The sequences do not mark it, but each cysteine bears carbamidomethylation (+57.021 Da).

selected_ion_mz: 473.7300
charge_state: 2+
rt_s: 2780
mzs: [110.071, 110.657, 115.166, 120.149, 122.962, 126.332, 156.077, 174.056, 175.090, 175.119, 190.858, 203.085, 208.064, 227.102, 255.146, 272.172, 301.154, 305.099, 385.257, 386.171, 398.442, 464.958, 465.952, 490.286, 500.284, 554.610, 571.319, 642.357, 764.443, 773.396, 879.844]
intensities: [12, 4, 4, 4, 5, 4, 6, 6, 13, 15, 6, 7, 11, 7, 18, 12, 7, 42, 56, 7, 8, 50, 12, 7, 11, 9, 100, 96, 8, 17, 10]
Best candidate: (ac)-MMAADIPR (confident)
Modified residues: acetylation on the N-terminus
Molecular formula: C39H67N11O12S2
Bond coverage: 7 of 7
From protein: Zinc finger and SCAN domain-containing protein 2 (ZSCAN2, Q7Z7L9)
Protein's organism: Homo sapiens
Neutral mass: 945.445 Da
Order not shown by the fragments: none
Annotation:
- y1 +R, 175.119
- y2 +P, 272.172
- y3 +I, 385.257
- y4 +D, 500.284
- y5 +A, 571.319
- y6 +A, 642.357
- y7 +M, 773.396
- b1 +(ac)-M, 174.056
- b2 +M, 305.099
- y2-NH3, 255.146
- int MA-CO, 175.090
- int MA, 203.085

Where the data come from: This one is from Homo sapiens. Proteins were proteolysed with trypsin. Peptide fragmentation: HCD.